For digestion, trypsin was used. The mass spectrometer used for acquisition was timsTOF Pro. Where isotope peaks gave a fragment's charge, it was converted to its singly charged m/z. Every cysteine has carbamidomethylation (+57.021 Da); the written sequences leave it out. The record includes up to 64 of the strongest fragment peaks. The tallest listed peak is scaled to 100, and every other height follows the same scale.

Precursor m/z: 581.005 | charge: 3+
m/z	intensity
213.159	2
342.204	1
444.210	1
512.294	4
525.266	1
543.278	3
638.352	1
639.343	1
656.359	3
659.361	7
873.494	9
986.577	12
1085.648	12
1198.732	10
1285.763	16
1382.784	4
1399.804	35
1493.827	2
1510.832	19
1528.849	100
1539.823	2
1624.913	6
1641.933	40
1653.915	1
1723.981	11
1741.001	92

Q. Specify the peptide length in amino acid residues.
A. 14 residues long.

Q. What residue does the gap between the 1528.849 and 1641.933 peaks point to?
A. Measured gap 113.084 versus residue mass 113.084: a match to leucine or isoleucine (L/I).

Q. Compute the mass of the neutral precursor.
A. (m/z − 1.00728) × 3 = 1739.993 Da.

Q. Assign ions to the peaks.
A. 512.294 -> y4, 659.361 -> y5, 873.494 -> y6, 986.577 -> y7, 1085.648 -> y8, 1198.732 -> y9, 1285.763 -> y10, 1399.804 -> y11, 1528.849 -> y12, 1641.933 -> y13, 213.159 -> b2, 342.204 -> b3, 543.278 -> b5, 656.359 -> b6, 1382.784 -> y11-NH3, 1510.832 -> y12-H2O, 1624.913 -> y13-NH3, 525.266 -> b5-H2O, 638.352 -> b6-H2O, 1741.001 -> prec, 444.210 -> int. LENS

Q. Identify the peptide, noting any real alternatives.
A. VLENSLVLK(hib)FHTVR
Probability: 90%